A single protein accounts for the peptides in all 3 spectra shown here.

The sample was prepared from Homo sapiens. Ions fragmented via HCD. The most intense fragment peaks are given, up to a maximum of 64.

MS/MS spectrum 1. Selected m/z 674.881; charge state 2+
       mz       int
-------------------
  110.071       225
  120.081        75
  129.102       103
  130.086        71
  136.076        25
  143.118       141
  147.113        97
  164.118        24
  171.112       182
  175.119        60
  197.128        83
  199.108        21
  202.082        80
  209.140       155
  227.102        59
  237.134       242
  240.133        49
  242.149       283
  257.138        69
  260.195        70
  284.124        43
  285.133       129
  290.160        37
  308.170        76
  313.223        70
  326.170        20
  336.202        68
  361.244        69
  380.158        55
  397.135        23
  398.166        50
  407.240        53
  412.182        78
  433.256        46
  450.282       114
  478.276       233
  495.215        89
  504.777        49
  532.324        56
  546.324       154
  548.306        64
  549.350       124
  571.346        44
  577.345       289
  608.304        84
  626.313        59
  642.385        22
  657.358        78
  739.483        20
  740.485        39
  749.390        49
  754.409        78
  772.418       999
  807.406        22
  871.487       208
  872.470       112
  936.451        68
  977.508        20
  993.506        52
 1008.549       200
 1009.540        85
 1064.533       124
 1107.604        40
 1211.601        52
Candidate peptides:
- GLAVHVPEGQTIK, very strong, 99%
Assignments:
m/z 110.071: imm H
m/z 129.102: y1-H2O
m/z 130.086: y1-NH3
m/z 143.118: a2
m/z 147.113: y1
m/z 171.112: b2
m/z 197.128: internal VP
m/z 199.108: internal PE-CO
m/z 209.140: internal VH-CO
m/z 227.102: internal PE
m/z 237.134: internal VH
m/z 242.149: b3
m/z 260.195: y2
m/z 284.124: internal PEG
m/z 308.170: internal AVH
m/z 326.170: internal VPE
m/z 336.202: internal VHV
m/z 361.244: y3
m/z 407.240: internal AVHV
m/z 412.182: internal PEGQ
m/z 433.256: internal VHVP
m/z 450.282: a5
m/z 478.276: b5
m/z 504.777: y9^2+
m/z 546.324: y5
m/z 549.350: a6
m/z 577.345: b6
m/z 626.313: internal PEGQTI
m/z 657.358: y6-H2O
m/z 754.409: y7-H2O
m/z 772.418: y7
m/z 871.487: y8
m/z 1008.549: y9
m/z 1107.604: y10

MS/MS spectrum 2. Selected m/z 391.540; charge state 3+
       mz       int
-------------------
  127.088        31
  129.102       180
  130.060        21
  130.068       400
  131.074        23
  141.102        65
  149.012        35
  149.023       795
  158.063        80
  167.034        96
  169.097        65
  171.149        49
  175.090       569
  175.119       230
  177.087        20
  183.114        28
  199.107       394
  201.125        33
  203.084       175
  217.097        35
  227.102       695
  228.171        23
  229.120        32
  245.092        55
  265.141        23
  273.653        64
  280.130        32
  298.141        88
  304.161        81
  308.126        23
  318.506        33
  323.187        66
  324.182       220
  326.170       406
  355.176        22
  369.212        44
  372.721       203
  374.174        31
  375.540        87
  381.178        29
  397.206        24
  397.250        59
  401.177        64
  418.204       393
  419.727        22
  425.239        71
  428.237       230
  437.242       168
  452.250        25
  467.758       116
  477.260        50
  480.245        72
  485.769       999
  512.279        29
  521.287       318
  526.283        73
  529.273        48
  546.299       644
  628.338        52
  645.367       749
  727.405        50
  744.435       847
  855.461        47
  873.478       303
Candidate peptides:
- MAPEVVKNER, very strong, 99%
Assignments:
m/z 141.102: internal AP-CO
m/z 169.097: internal AP
m/z 175.090: a2
m/z 175.119: y1
m/z 199.107: internal PE-CO
m/z 201.125: internal EV-CO
m/z 203.084: b2
m/z 227.102: internal PE
m/z 228.171: internal VK
m/z 229.120: internal EV
m/z 265.141: y4-NH3^2+
m/z 273.653: y4^2+
m/z 280.130: internal APE-H2O
m/z 298.141: internal APE
m/z 304.161: y2
m/z 323.187: y5^2+
m/z 324.182: y8^3+
m/z 326.170: internal PEV
m/z 372.721: y6^2+
m/z 397.206: internal APEV
m/z 401.177: y3-NH3
m/z 418.204: y3
m/z 425.239: internal PEVV
m/z 428.237: y7-H2O^2+
m/z 437.242: y7^2+
m/z 477.260: y8-NH3^2+
m/z 485.769: y8^2+
m/z 512.279: y9-H2O^2+
m/z 521.287: y9^2+
m/z 529.273: y4-NH3
m/z 546.299: y4
m/z 628.338: y5-NH3
m/z 645.367: y5
m/z 727.405: y6-NH3
m/z 744.435: y6
m/z 855.461: y7-H2O
m/z 873.478: y7

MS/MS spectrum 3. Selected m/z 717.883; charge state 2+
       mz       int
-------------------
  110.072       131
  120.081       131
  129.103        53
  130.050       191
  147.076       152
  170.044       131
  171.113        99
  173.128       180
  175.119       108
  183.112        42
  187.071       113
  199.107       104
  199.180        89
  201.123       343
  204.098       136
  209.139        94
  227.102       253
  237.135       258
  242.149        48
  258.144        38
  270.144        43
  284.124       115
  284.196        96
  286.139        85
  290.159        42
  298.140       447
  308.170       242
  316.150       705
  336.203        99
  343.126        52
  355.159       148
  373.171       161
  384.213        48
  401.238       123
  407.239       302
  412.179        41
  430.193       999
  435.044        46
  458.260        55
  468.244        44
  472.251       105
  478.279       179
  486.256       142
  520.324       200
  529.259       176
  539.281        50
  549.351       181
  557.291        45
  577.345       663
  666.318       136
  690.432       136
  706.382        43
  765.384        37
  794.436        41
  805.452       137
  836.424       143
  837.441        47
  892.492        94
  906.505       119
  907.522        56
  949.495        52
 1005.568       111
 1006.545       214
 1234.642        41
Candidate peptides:
- ISDLGLAVHVPEGQ, very strong, 99%
Assignments:
m/z 110.072: imm H
m/z 130.050: y1-NH3
m/z 147.076: y1
m/z 171.113: internal LG
m/z 173.128: a2
m/z 183.112: b2-H2O
m/z 187.071: y2-NH3
m/z 199.107: internal PE-CO
m/z 201.123: b2
m/z 204.098: y2
m/z 209.139: internal VH-CO
m/z 227.102: internal PE
m/z 237.135: internal VH
m/z 242.149: internal GLA
m/z 284.124: internal PEG
m/z 284.196: internal LGL
m/z 286.139: internal DLG
m/z 298.140: b3-H2O
m/z 308.170: internal AVH
m/z 316.150: b3
m/z 336.203: internal VHV
m/z 373.171: internal SDLG
m/z 407.239: internal AVHV
m/z 412.179: y4-H2O
m/z 430.193: y4
m/z 458.260: a5
m/z 468.244: b5-H2O
m/z 486.256: b5
m/z 529.259: y5
m/z 666.318: y6
m/z 765.384: y7
m/z 836.424: y8
m/z 906.505: b9
m/z 1005.568: b10
m/z 1234.642: y12

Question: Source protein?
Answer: G protein-coupled receptor kinase 6 (GRK6, P43250).

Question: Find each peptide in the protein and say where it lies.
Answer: ISDLGLAVHVPEGQ (327-340), GLAVHVPEGQTIK (331-343), MAPEVVKNER (352-361).

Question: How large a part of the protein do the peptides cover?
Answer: 27 of its 576 residues (5%).